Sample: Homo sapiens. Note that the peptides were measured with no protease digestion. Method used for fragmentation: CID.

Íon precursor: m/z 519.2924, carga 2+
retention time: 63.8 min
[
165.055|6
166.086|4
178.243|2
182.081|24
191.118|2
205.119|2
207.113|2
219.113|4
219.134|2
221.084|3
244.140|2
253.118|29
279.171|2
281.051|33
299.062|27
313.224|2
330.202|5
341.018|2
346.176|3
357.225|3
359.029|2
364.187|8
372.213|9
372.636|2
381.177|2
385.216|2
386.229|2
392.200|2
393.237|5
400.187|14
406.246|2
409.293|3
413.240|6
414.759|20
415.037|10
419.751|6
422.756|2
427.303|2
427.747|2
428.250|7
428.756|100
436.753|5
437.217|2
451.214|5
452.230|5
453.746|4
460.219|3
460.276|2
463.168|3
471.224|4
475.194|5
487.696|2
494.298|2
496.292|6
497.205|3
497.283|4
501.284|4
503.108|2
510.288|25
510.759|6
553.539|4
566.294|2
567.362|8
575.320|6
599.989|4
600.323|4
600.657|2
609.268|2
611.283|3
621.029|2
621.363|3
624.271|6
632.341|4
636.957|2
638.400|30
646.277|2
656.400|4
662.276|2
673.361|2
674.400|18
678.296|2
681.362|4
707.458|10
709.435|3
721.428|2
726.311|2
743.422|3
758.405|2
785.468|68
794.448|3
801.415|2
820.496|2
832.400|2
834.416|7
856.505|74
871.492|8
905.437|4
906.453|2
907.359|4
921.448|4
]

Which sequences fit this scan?
SRLPLAFAY (prob. 0.99)

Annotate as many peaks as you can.
ion	m/z
y1	182.081
internal-AF-CO	191.118
internal-AF	219.113
b2	244.140
y2	253.118
b3	357.225
b7++	393.237
y3	400.187
b8-H2O++	419.751
b8++	428.756
y4	471.224
p-H2O++	510.288
b5	567.362
b6	638.400
y6	681.362
b7	785.468
y7	794.448
b8	856.505

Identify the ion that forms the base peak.
m/z 428.756 represents b8++, namely the first 8 residues (SRLPLAFA), charge 2+.

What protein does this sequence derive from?
Citron Rho-interacting kinase (CIT, O14578), residues 1826 to 1834.

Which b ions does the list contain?
b2, b3, b5, b6, b7 and b8.